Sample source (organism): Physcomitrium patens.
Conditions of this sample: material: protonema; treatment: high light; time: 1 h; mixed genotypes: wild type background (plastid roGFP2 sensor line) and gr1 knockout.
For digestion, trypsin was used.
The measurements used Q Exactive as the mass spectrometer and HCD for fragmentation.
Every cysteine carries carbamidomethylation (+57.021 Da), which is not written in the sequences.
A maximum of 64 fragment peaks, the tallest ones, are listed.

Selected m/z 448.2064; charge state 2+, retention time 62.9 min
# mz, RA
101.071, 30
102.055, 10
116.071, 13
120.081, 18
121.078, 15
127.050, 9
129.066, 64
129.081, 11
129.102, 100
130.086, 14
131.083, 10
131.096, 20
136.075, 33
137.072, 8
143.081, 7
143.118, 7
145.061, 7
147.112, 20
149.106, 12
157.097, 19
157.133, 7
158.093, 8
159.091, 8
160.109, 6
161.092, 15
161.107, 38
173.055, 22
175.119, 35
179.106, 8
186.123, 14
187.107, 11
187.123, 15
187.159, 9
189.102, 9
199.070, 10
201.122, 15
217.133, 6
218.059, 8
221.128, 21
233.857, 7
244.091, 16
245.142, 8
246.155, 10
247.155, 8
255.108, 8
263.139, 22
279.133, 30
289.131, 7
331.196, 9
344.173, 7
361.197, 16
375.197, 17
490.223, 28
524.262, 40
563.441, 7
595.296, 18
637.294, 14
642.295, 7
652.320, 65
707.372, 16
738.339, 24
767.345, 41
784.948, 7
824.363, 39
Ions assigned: 175.119 y1 +R | 361.197 y2 +W | 524.262 y3 +Y | 595.296 y4 +A | 652.320 y5 +G | 767.345 y6 +D | 824.363 y7 +G | 129.066 b2 +AG | 244.091 b3 +D | 158.093 y1-NH3 | 344.173 y2-NH3 | 101.071 a2 | 136.075 immonium Y | 159.091 immonium W
Ranking:
1. AGDGAYWR (almost certain, 99%)
Modified residues: none
Chemical formula: C40H54N12O12
Theoretical neutral mass: 894.3984 Da
Matched intensity: 36%
Bond coverage: 7 of 7
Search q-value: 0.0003
Measured neutral mass: 894.398 Da
Order taken from the database: none